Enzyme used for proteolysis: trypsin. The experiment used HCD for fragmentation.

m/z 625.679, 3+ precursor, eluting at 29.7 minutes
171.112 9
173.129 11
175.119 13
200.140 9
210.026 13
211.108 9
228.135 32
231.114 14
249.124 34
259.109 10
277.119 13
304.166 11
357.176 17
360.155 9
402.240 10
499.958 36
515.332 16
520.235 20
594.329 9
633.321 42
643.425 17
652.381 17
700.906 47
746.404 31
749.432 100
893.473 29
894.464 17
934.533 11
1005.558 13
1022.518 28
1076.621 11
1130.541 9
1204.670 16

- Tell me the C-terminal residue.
  Alanine, A.

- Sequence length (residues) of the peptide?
  Peptide length = 18 residues.

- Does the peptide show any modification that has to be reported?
  No modification to report.

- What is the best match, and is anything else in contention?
    EFTPPVQAAYQKVVAGVA	very likely, 90%

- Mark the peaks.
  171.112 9 y2-H2O
173.129 11 ?
175.119 13 ?
200.140 9 ?
210.026 13 ?
211.108 9 ?
228.135 32 y3-H2O
231.114 14 ?
249.124 34 a2
259.109 10 b2-H2O
277.119 13 b2
304.166 11 ?
357.176 17 ?
360.155 9 b3-H2O
402.240 10 ?
499.958 36 y15 3+
515.332 16 y6
520.235 20 ?
594.329 9 y12-NH3 2+
633.321 42 ?
643.425 17 y7
652.381 17 y13 2+
700.906 47 y14 2+
746.404 31 ?
749.432 100 y15 2+
893.473 29 b17 2+
894.464 17 ?
934.533 11 y9
1005.558 13 y10
1022.518 28 ?
1076.621 11 y11
1130.541 9 ?
1204.670 16 y12